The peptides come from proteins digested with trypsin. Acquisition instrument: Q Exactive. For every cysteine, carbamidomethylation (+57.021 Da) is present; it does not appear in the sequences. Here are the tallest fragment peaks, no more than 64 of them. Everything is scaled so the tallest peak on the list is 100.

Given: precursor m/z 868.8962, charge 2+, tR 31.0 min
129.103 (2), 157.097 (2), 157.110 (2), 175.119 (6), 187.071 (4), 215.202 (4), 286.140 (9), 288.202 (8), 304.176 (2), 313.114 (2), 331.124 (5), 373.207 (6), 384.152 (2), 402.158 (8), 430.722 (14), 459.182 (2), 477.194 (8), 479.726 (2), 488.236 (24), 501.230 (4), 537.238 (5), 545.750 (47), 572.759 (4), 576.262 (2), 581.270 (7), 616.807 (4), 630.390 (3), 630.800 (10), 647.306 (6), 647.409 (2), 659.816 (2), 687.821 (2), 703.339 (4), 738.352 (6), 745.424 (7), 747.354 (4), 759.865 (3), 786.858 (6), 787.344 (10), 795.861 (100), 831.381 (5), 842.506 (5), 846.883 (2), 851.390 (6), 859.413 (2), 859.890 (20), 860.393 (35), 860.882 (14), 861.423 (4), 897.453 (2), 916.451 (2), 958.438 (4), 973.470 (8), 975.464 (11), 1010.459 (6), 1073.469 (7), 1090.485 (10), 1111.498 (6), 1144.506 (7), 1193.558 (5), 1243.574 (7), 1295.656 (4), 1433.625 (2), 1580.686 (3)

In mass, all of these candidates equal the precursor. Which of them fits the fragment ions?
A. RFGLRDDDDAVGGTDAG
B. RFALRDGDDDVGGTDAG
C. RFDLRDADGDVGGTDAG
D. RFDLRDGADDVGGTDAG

A, i.e. RFGLRDDDDAVGGTDAG.

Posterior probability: 99%
Assigned peaks: 129.10 internal-VG-CO, 157.10 internal-VG, 187.07 internal-DA, 286.14 internal-DAV, 304.18 b2+, 331.12 internal-GGTD, 402.16 y5-H2O+, 459.18 y6-H2O+, 477.19 y6+, 479.73 b8-NH3++, 488.24 b8++, 537.24 b9-NH3++, 545.75 b9++, 572.76 b10-NH3++, 576.26 y7+, 581.27 b10++, 630.39 b5+, 630.80 b11++, 647.31 y8+, 687.82 b13++, 738.35 b14++, 745.42 b6+, 786.86 b15-H2O++, 787.34 b15-NH3++, 795.86 b15++, 831.38 b16++, 859.89 p-H2O++, 860.39 p-NH3++, 958.44 b8-NH3+, 975.46 b8+, 1073.47 b9-NH3+, 1090.49 b9+, 1144.51 b10-NH3+, 1243.57 b11-NH3+, 1433.63 y15+, 1580.69 y16+